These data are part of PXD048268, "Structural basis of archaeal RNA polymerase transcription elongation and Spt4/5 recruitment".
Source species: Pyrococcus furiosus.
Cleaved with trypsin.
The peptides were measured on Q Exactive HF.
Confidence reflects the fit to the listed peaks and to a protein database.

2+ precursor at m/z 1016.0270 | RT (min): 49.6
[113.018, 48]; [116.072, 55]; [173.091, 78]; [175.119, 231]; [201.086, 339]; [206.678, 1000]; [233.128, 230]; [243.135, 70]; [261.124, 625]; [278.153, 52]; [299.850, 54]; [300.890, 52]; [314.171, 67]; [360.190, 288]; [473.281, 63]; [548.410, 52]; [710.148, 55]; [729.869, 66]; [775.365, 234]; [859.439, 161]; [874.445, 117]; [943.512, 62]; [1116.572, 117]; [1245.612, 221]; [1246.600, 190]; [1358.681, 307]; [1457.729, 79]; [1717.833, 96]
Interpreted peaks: a2 = 173.091 | y1 = 175.119 | b2 = 201.086 | b3 = 314.171 | int PYV = 360.190 | y6 = 775.365 | y14^2+ = 859.439 | y7 = 874.445 | y9 = 1116.572 | y10 = 1245.612 | y11 = 1358.681
Peptide candidates:
  AELPYVLEEIVKNNEDR | 0.99
Modified residues: none; Formula: C89H143N23O31; Precursor mass error: +3.6 ppm; Explained intensity: 43%; Bonds covered: 8 of 16; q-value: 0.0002; Source protein: DUF655 domain-containing protein (PFDSM3638_09365, A0A5C0XXH2); Position in protein: 102-118; Measured neutral mass: 2030.039 Da; Order taken from the database: A1-E2, P4-V6, E9-I10, K12-D16